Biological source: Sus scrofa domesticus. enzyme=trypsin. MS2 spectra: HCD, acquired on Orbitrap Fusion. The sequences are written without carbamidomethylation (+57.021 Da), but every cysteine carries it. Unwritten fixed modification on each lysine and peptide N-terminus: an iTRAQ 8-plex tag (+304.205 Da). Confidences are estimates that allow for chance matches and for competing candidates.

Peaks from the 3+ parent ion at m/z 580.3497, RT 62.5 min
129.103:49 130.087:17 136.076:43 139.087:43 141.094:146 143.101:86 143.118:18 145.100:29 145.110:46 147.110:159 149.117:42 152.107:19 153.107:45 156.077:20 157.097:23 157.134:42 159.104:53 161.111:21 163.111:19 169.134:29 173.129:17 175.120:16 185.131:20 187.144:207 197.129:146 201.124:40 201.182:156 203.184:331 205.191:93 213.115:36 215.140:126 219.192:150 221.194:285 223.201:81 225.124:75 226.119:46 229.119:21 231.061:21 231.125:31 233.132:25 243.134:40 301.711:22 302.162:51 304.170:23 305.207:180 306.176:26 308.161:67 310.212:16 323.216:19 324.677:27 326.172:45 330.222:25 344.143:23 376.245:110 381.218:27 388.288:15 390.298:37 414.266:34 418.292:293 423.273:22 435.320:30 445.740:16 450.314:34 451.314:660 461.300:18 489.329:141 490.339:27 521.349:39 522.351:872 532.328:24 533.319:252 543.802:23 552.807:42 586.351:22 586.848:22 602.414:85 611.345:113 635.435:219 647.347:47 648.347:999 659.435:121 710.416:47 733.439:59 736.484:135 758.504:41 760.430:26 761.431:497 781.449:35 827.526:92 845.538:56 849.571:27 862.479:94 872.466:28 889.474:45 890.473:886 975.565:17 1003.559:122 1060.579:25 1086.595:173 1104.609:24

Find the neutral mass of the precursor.
It comes to 1738.027 Da, via (m/z − 1.00728) × 3.

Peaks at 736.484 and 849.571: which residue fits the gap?
Difference 113.087, in line with leucine or isoleucine (L/I) (residue mass 113.084).

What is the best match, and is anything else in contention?
IDDLELTLAK
Probability: 0.99

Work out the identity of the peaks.
- internal DL-CO, 201.124
- internal LE-H2O, 225.124
- internal DL, 229.119
- internal DD, 231.061
- internal LE, 243.134
- internal DDL, 344.143
- a1, 390.298
- b1, 418.292
- y1, 451.314
- y2, 522.351
- b2, 533.319
- y3, 635.435
- b3, 648.347
- a4, 733.439
- y4, 736.484
- b4, 761.431
- y5, 849.571
- a5, 862.479
- b5-H2O, 872.466
- b5, 890.473
- a6, 975.565
- b6, 1003.559
- b7-H2O, 1086.595
- b7, 1104.609